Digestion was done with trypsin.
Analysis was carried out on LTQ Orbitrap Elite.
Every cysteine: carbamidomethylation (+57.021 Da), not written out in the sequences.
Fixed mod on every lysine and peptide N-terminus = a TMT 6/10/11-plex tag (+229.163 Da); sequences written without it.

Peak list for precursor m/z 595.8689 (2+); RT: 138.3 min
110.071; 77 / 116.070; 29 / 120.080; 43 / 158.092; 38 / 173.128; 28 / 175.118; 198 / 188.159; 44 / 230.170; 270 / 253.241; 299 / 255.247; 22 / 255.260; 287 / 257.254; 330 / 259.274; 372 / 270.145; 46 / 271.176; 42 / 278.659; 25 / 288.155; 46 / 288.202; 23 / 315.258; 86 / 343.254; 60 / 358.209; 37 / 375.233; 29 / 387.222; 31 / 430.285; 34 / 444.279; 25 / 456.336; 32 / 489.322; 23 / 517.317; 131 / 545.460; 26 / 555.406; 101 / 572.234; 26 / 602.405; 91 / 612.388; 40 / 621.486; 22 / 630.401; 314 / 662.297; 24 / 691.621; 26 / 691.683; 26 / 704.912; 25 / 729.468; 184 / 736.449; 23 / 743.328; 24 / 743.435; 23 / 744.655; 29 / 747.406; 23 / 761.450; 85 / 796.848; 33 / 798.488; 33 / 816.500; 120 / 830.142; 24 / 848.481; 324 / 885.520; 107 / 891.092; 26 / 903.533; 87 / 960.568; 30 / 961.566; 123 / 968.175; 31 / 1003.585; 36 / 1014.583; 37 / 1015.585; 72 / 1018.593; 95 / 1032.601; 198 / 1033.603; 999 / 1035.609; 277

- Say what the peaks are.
  y1 +R at 175.118; y2 +L at 288.202; y3 +S at 375.233; y7 at 761.450; y8 +S at 848.481; b1 +L at 343.254; b2 +S at 430.285; b3 +S at 517.317; b4 +I at 630.401; b5 +V at 729.468; b6 +S at 816.500; b7 +S at 903.533; y1-NH3 at 158.092; y2-NH3 at 271.176; y3-NH3 at 358.209; y7-H2O at 743.435; b4-H2O at 612.388; b6-H2O at 798.488; b7-H2O at 885.520; a1 at 315.258; a3 at 489.322; a4 at 602.405; internal SSI-H2O at 270.145; internal SSI at 288.155; internal SSIV at 387.222; tag ion at 230.170

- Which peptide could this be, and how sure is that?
  LSSIVSSLR
Conf.: 99%
Close rivals: none in contention

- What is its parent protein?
  Rootletin (MGAL_10B030738, A0A8B6DTX0), residues 1472 to 1480.

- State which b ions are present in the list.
  b1, b2, b3, b4, b5, b6 and b7.